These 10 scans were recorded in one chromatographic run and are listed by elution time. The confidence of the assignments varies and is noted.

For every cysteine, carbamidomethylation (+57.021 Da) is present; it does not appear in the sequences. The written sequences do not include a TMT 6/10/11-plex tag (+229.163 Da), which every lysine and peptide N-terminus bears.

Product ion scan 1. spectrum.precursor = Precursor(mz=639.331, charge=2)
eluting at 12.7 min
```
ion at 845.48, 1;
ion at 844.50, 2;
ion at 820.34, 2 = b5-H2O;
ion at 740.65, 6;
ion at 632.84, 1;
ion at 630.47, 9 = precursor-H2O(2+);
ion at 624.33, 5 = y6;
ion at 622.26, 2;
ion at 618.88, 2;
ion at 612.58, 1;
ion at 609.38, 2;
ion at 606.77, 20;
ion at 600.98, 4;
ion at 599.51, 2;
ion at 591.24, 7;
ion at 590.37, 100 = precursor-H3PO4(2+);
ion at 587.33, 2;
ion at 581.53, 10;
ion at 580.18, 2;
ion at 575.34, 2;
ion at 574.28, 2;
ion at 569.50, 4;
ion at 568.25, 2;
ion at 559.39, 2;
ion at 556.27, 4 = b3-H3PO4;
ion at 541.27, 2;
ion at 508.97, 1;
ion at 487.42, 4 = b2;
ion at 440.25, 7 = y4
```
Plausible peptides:
1. RTS(ph)PSPPAR, probability 55%
2. RTSPS(ph)PPAR, probability 35%
The peaks do not settle the modification site.
Source protein: Coiled-coil domain-containing protein 177 (Ccdc177, Q3UHB8); Species: Mus musculus

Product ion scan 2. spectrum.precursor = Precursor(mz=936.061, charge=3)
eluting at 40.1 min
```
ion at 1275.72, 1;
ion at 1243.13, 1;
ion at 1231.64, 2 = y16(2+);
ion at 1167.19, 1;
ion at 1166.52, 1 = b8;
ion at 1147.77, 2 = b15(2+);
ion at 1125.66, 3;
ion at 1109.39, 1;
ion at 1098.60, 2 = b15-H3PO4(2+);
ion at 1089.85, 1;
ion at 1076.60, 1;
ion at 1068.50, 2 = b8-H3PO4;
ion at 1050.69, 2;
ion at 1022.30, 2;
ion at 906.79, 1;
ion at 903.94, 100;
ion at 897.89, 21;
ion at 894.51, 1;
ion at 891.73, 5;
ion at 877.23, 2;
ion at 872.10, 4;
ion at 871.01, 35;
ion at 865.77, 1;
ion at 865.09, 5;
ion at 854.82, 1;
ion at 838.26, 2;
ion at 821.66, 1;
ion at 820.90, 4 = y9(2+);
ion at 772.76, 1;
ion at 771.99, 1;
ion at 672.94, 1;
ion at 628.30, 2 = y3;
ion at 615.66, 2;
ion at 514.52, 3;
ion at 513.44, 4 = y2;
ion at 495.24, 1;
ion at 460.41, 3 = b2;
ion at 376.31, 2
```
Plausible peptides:
1. DDS(ph)HSAEDS(ph)EDEKDDHK, probability 55%
2. DDSHS(ph)AEDS(ph)EDEKDDHK, probability 40%
The peaks do not settle the modification site.
Source protein: Nuclear ubiquitous casein and cyclin-dependent kinase substrate 1 (Nucks1, Q80XU3); Species: Mus musculus

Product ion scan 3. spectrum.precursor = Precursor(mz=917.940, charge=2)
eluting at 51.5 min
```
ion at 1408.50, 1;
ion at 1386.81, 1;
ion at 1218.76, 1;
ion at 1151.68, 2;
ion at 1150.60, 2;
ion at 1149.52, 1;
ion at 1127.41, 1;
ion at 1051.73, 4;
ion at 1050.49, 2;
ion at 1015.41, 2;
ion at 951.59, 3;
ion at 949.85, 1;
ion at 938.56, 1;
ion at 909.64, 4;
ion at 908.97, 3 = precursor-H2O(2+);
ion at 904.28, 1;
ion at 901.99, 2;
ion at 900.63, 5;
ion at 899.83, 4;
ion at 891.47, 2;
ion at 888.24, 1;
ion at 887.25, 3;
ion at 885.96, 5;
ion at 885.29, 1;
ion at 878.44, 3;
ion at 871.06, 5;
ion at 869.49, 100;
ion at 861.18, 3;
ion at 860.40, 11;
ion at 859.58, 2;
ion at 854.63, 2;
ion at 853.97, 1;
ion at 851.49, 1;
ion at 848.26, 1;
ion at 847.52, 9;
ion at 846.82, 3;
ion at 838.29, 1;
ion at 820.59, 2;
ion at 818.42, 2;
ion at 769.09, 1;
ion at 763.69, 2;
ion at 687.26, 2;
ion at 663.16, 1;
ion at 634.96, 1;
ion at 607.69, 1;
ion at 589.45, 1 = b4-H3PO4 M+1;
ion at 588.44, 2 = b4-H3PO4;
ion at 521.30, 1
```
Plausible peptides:
1. TSTS(ph)VTSVNQASTSR, probability 55%
2. TS(ph)TSVTSVNQASTSR, probability 15%
3. TST(ph)SVTSVNQASTSR, probability 10%
4. T(ph)STSVTSVNQASTSR, probability 5%
The peaks do not settle the modification site.
Source protein: Gamma-aminobutyric acid type B receptor subunit 2 (Gabbr2, Q80T41); Species: Mus musculus

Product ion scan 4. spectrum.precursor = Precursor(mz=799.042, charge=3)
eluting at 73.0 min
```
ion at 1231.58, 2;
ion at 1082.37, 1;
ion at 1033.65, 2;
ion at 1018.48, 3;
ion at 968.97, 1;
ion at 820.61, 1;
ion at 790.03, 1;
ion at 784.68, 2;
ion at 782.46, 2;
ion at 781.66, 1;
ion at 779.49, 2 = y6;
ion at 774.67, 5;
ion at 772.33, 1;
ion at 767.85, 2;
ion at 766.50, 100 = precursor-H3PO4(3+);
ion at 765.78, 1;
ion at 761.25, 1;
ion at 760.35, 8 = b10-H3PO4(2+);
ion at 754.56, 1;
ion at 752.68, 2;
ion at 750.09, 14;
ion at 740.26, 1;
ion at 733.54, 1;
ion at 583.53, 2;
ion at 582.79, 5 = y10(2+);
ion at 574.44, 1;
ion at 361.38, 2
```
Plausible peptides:
1. SKS(ph)CDDGLNTFRDEGR, probability 50%
2. S(ph)KSCDDGLNTFRDEGR, probability 40%
The peaks do not settle the modification site.
Source protein: Rho GTPase-activating protein 23 (Arhgap23, Q69ZH9); Species: Mus musculus

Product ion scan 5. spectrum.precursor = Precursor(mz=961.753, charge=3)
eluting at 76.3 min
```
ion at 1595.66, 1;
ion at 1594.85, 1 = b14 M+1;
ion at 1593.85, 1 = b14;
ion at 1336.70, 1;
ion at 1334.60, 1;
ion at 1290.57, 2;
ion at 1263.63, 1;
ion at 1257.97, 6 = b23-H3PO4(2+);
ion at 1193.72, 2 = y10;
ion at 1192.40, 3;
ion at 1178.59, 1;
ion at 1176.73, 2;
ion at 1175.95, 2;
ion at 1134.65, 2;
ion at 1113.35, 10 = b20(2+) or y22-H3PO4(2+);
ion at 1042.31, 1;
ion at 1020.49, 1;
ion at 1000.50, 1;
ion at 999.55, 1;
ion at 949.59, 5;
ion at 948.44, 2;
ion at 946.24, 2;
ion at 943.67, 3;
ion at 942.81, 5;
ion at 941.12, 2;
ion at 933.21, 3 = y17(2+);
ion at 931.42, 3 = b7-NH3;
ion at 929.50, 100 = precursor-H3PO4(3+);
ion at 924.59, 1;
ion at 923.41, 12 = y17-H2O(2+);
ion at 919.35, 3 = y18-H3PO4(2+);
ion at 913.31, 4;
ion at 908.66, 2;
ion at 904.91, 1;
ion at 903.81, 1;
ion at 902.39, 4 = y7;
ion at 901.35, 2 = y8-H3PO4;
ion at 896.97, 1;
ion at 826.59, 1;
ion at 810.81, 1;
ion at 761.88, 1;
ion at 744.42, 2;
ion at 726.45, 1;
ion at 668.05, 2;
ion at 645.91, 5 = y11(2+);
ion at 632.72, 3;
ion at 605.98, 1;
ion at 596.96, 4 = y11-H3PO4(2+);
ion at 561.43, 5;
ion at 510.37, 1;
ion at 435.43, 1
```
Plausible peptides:
1. TVMSGENADEASTAPGHPQDGS(ph)YPR, probability 98%
Theoretical neutral mass: 2882.2381 Da; Source protein: Potassium voltage-gated channel subfamily A member 1 (Kcna1, P16388); Species: Mus musculus; Order taken from the database: T1-A8, D9-A14, G16-P18, Q19-R25

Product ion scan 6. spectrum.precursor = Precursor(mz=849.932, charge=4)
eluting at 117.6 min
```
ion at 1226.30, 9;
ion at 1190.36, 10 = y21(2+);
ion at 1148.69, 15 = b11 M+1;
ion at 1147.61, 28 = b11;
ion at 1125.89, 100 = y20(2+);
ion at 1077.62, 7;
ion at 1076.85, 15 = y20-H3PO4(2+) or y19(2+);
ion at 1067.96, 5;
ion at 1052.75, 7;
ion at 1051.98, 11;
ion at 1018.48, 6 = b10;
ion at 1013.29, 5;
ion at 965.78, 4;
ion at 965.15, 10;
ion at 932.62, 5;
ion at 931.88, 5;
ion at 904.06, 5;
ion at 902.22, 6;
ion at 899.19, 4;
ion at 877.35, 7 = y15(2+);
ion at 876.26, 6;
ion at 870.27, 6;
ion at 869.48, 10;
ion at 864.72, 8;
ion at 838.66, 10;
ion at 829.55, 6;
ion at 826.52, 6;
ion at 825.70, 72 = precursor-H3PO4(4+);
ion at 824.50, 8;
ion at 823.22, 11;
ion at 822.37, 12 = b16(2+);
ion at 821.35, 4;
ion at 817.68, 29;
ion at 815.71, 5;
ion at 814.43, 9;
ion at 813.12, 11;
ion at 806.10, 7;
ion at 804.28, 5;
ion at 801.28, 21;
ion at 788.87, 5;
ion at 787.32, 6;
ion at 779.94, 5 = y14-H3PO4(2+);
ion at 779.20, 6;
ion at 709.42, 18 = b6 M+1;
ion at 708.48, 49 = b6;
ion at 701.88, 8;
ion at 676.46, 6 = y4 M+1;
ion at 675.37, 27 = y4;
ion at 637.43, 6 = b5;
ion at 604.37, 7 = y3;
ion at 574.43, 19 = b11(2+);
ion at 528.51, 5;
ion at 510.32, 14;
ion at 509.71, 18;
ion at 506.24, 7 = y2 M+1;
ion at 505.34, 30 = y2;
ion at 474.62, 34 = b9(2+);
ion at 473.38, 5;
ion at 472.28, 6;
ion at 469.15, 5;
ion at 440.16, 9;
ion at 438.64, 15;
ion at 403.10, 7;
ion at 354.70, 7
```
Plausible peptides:
1. APAPAAPAAAEPQAEAPAAAASSEQS(ph)VAVKE, probability 60%
2. APAPAAPAAAEPQAEAPAAAASS(ph)EQSVAVKE, probability 15%
3. APAPAAPAAAEPQAEAPAAAAS(ph)SEQSVAVKE, probability 15%
The peaks do not settle the modification site.
Source protein: Brain acid soluble protein 1 (Basp1, Q91XV3); Species: Mus musculus

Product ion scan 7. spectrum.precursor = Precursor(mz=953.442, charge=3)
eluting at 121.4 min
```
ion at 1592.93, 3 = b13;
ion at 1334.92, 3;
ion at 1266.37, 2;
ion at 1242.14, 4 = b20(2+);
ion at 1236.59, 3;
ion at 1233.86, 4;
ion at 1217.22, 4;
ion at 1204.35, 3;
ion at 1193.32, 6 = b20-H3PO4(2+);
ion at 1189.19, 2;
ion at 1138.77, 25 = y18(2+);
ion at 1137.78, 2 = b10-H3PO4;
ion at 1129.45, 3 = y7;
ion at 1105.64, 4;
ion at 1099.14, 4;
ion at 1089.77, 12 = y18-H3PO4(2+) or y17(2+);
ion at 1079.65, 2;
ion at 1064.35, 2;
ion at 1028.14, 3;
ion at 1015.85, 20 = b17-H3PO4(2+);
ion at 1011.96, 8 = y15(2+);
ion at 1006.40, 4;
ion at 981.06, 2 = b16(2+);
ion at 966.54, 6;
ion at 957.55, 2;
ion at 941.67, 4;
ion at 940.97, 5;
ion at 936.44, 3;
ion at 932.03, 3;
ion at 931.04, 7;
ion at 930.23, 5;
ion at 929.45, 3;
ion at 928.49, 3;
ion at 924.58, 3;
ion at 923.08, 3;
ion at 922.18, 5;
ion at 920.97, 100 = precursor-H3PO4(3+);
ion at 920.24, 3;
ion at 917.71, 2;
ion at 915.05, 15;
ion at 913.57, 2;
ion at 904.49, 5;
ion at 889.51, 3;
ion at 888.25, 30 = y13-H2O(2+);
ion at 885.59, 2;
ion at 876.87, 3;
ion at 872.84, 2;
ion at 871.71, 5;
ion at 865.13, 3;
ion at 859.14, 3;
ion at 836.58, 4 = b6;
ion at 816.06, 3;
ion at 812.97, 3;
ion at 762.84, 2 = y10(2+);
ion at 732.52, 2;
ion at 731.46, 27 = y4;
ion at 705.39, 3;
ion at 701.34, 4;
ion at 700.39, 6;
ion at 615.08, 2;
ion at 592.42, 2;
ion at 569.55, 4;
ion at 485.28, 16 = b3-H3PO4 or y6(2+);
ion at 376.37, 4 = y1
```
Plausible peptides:
1. SVS(ph)PGVTQAVVEEHCAS(ph)PEEK, probability 75%
2. S(ph)VSPGVTQAVVEEHCAS(ph)PEEK, probability 20%
The peaks do not settle the modification site.
Source protein: Microtubule-associated protein 1B (Map1b, P14873); Species: Mus musculus

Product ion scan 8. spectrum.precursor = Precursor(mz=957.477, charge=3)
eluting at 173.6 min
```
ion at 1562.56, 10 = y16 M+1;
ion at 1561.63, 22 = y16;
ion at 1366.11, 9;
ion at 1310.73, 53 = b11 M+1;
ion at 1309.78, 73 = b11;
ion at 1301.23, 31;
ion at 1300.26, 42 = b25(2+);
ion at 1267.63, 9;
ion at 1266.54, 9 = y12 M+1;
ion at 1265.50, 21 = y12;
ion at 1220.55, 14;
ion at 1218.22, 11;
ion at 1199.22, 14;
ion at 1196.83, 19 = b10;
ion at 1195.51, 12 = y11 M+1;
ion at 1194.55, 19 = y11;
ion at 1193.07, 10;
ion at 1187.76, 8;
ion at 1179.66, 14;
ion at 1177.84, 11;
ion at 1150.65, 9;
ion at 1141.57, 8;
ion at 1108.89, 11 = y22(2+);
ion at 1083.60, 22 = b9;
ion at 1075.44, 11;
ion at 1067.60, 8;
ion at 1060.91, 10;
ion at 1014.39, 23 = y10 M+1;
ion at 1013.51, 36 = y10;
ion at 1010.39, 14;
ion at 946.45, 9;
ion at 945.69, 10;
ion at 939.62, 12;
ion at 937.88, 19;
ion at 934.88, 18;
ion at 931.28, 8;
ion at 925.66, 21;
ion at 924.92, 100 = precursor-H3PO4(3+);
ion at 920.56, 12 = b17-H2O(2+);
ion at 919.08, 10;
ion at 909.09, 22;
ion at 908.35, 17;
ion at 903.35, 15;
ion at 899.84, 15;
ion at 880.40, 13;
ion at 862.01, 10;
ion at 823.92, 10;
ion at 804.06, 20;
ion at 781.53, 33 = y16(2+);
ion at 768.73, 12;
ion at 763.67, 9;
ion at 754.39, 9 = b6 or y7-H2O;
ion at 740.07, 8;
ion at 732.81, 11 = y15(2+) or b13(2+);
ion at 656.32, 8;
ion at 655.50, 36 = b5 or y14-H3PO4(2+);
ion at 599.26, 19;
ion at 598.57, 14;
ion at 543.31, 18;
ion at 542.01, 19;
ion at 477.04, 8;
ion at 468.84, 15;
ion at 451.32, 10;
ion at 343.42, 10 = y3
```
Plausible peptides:
1. GPGDVVSIEILPGAAAT(ph)PSGDDAQAPR, probability 85%
Theoretical neutral mass: 2869.4062 Da; Source protein: Formin-like protein 1 (Fmnl1, Q9JL26); Species: Mus musculus; Order taken from the database: G1-V5, V6-E9, P12-A15, P18-Q24, P26-R27

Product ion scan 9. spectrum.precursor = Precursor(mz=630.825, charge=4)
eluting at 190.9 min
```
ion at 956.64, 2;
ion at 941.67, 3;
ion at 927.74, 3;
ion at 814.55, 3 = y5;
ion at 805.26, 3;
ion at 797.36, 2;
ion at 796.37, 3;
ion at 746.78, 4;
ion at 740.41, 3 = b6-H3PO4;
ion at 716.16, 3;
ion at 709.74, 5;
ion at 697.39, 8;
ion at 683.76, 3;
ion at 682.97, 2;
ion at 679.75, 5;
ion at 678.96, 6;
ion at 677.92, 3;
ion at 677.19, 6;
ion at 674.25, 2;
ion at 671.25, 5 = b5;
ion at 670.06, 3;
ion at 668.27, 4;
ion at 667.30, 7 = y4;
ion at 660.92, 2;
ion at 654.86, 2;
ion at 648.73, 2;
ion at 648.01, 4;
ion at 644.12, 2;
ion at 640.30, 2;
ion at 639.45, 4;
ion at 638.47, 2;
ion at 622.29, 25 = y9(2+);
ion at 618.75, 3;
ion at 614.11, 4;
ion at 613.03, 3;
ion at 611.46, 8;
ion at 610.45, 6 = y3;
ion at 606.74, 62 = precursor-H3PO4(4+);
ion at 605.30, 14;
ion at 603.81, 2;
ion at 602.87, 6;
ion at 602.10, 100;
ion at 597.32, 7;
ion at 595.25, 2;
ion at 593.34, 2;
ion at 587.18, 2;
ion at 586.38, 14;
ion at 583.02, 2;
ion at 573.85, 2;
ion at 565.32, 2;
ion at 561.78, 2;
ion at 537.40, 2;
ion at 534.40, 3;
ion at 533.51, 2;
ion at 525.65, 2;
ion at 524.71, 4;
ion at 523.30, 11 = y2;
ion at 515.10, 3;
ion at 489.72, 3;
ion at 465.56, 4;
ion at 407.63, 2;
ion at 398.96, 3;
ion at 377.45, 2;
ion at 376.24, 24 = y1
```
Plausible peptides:
1. LGGDVS(ph)PTQIDVSQFGSFK, probability 95%
Theoretical neutral mass: 2519.2715 Da; Source protein: Microtubule-associated protein 1B (Map1b, P14873); Species: Mus musculus; Order taken from the database: L1-V5, S6-I10, D11-Q14

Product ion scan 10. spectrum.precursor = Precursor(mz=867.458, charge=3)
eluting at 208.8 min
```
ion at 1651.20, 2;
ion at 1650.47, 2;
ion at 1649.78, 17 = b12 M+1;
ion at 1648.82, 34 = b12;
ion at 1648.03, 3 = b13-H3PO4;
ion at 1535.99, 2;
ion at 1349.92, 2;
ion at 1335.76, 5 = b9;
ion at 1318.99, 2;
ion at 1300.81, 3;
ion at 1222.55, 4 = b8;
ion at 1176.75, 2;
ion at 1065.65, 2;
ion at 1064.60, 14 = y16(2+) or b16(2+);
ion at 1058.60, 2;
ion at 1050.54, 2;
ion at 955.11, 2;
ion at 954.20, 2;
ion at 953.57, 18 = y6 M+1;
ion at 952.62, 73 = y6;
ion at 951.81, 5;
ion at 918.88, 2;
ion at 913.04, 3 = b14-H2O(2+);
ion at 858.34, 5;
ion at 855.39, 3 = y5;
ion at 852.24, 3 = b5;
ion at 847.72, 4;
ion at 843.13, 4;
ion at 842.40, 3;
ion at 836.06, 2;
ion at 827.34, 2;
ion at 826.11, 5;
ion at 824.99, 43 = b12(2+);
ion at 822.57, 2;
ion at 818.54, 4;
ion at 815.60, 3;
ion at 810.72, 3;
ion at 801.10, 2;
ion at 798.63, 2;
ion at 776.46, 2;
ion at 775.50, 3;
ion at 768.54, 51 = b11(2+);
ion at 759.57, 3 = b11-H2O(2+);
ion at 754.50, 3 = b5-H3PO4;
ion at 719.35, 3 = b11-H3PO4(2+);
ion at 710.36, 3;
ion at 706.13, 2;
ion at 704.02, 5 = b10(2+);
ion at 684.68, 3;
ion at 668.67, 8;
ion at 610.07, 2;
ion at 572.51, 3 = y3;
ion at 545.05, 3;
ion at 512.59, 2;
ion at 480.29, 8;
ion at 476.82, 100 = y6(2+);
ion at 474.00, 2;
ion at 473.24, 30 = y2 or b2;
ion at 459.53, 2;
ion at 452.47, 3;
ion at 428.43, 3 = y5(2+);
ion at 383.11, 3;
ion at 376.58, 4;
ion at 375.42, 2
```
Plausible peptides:
1. NEPTT(ph)PSWLAEIPPWVPK, probability 65%
2. NEPT(ph)TPSWLAEIPPWVPK, probability 20%
3. NEPTTPS(ph)WLAEIPPWVPK, probability 10%
The peaks do not settle the modification site.
Source protein: Microtubule-associated protein 1A (Map1a, Q9QYR6); Species: Mus musculus

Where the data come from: Source species: Mus musculus. The sample: material: striatum; treatment: L-DOPA; extract: phosphopeptide enrichment (Fe-NTA). Digested with trypsin. Spectra were recorded on Orbitrap Fusion using CID fragmentation. Expect fragment mass errors of up to 0.5 m/z.